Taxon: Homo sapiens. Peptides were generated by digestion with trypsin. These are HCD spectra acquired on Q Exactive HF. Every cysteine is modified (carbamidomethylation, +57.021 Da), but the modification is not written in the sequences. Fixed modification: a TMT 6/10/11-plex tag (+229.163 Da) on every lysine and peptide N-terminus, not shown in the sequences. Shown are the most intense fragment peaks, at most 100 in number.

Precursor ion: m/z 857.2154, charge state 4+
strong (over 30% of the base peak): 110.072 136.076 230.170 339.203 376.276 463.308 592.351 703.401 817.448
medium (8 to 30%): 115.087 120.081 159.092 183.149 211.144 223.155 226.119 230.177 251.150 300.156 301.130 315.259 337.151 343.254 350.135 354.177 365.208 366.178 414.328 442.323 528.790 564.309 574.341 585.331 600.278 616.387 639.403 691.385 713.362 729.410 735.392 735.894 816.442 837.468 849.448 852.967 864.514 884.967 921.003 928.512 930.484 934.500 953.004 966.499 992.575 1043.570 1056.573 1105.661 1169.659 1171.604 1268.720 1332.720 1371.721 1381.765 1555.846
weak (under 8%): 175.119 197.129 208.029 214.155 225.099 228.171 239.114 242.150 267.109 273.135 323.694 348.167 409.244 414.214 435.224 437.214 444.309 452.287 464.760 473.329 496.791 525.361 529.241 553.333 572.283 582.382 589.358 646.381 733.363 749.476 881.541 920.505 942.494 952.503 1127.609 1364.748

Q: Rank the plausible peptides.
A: LVM(+15.99)GGPQQLYHLDAYIPLQINSHESK (prob. 0.99)

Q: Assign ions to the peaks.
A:
ion	m/z
immonium H	110.072
immonium Y	136.076
internal-IP-CO	183.149
internal-IP	211.144
internal-QL-CO	214.155
y2-H2O++	223.155
internal-SH	225.099
internal-PQ	226.119
cleaved tag	230.170
internal-HE-CO	239.114
internal-QL	242.150
internal-HL	251.150
internal-HE	267.109
internal-YH-CO	273.135
internal-LDA	300.156
internal-YH	301.130
a1	315.259
internal-PLQ	339.203
b1	343.254
internal-DAY	350.135
internal-PQQ	354.177
y4++	365.208
internal-HLD	366.178
y1	376.276
internal-LYH	414.214
a2	414.328
internal-HLDA	437.214
b2	442.323
internal-IPLQ	452.287
y2	463.308
b3-CH4SO	525.361
internal-YHLD	529.241
y3-H2O	574.341
b4-CH4SO	582.382
b3	589.358
y3	592.351
b5-CH4SO	639.403
b4	646.381
y10++	691.385
b5	703.401
y4	729.410
b11++	735.392
b11++ M+1	735.894
y5	816.442
b13++	849.448
b7-CH4SO	864.514
b14++	884.967
b7	928.512
y6	930.484
b15++	966.499
b8-CH4SO	992.575
y7	1043.570
b8	1056.573
b9-CH4SO	1105.661
b9	1169.659
b10-CH4SO	1268.720
b10	1332.720
y10-NH3	1364.748
y10	1381.765

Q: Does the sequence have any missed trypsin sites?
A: It has none.

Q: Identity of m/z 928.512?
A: The peak at m/z 928.512 is b7: the first 7 residues (LVMGGPQ), charge 1+.

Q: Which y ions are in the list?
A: y1, y2, y3, y4, y5, y6, y7 and y10.

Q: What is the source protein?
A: PIH1 domain-containing protein 1 (PIH1D1, Q9NWS0), residues 244 to 269.